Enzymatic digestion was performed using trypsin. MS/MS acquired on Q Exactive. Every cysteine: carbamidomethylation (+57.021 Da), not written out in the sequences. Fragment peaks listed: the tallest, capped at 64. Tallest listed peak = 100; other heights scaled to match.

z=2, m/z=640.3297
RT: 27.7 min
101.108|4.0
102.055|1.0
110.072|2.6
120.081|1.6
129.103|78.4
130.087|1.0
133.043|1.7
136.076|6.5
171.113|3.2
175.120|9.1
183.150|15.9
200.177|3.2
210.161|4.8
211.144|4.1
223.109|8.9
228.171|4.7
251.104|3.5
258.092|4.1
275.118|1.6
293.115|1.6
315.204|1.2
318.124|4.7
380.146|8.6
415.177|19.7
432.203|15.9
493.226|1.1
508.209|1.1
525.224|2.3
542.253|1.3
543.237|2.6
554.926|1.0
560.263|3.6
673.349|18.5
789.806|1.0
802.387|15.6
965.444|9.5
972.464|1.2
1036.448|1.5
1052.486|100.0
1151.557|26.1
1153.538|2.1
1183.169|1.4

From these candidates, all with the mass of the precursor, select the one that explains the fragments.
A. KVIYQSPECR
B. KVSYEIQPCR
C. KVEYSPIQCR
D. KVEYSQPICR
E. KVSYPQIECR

B, KVSYEIQPCR.

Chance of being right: 99%
Ion assignments:
101.108,a1+
102.055,imm(E)
133.043,imm(C(cam))
136.076,imm(Y)
175.120,y1+
200.177,a2+
210.161,b2-H2O+
211.144,b2-NH3+
223.109,internal SY-CO
228.171,b2+
251.104,internal SY
258.092,internal PC
293.115,internal YE
315.204,b3+
318.124,y2-NH3+
380.146,internal SYE
415.177,y3-NH3+
432.203,y3+
542.253,y4-H2O+
543.237,y4-NH3+
560.263,y4+
673.349,y5+
802.387,y6+
1052.486,y8+
1151.557,y9+